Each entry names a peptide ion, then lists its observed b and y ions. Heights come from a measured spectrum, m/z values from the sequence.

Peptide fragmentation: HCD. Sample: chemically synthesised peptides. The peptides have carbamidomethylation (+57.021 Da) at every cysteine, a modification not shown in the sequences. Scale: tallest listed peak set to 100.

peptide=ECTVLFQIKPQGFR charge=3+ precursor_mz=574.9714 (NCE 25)
290.081	9	b2
302.664	2	y5²⁺
366.711	5	y6²⁺
391.128	2	b3
423.253	4	y7²⁺
487.283	15	y8²⁺
560.817	73	y9²⁺
604.320	20	y5
617.359	100	y10²⁺
666.893	29	y11²⁺
717.417	58	y12²⁺
732.415	5	y6
797.432	2	y13²⁺
845.499	5	y7
973.558	2	y8

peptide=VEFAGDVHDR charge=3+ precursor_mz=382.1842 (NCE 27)
175.119	24	y1
214.106	15	y3²⁺
229.118	38	b2
263.640	25	y4²⁺
290.146	17	y2
321.154	8	y5²⁺
349.664	43	y6²⁺
376.187	5	b3
385.183	61	y7²⁺
427.205	43	y3
428.203	6	b8²⁺
458.717	29	y8²⁺
523.239	2	y9²⁺
526.273	42	y4
641.300	16	y5
698.322	100	y6
769.359	62	y7

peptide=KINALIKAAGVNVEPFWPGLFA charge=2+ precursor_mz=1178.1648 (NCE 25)
427.266	1	b4
504.282	100	y5
540.350	3	b5
653.434	8	b6
690.361	16	y6
711.427	1	b14²⁺
781.529	4	b7
833.488	5	b16²⁺
852.567	4	b8
923.604	9	b9
926.528	28	b17²⁺
934.482	25	y8
975.054	7	b18²⁺
980.625	2	b10
1003.565	6	b19²⁺
1060.107	35	b20²⁺
1063.525	5	y9
1079.693	10	b11
1133.641	29	b21²⁺
1193.736	2	b12
1276.636	4	y11
1292.805	5	b13
1421.848	12	b14

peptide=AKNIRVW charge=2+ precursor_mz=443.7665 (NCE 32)
200.139	11	b2
205.097	6	y1
292.187	3	b5²⁺
304.166	2	y2
314.182	3	b3
408.248	11	y6²⁺
460.267	7	y3
573.351	18	y4
583.367	3	b5
682.436	1	b6
687.394	100	y5
815.489	2	y6

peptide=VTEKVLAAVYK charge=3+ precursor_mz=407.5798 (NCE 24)
147.113	7	y1
201.123	11	b2
240.644	3	y4²⁺
276.163	2	y5²⁺
310.176	18	y2
332.705	2	y6²⁺
335.710	2	b6²⁺
371.229	2	b7²⁺
409.245	10	y3
446.287	17	y8²⁺
458.261	8	b4
480.282	19	y4
510.808	17	y9²⁺
551.319	23	y5
557.329	9	b5
561.332	100	y10²⁺
664.403	12	y6
670.413	3	b6
741.451	2	b7
763.471	11	y7
812.488	3	b8
891.566	4	y8